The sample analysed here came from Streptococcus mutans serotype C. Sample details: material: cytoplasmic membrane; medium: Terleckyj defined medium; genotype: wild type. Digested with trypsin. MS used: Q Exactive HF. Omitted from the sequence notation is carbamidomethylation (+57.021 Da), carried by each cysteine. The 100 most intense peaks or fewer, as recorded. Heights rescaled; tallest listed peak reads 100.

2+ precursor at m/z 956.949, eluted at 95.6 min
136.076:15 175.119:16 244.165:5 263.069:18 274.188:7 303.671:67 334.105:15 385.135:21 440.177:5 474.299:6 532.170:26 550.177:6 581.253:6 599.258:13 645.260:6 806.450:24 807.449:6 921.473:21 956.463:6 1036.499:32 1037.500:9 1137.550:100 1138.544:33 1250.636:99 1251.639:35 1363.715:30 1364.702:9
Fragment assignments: 175.12 (y1 +R); 274.19 (y2 +V); 474.30 (y4 +SI); 806.45 (y7 +NFA); 921.47 (y8 +D); 1036.50 (y9 +D); 1137.55 (y10 +T); 1250.64 (y11 +L); 1363.72 (y12 +I); 550.18 (b5); 385.14 (b4-H2O); 532.17 (b5-H2O); 645.26 (b6-H2O); 263.07 (DM(ox) internal); 334.11 (ADM(ox) internal); 807.45 (y7 13C); 1037.50 (y9 13C); 1138.54 (y10 13C); 1251.64 (y11 13C)
Peptide: ESADM(ox)ILTDDNFASIVR (prob. 99%)
Modified residues: oxidation on M5
Chemical formula: C80H129N21O31S
Bonds covered: 9 of 16
Protein: Cation-transporting P-type ATPase (IGS65_000915, A0AAX1K2Q8)
Species: Streptococcus mutans
Residues the ladder does not order: E1-M5, N11-A13, S14-I15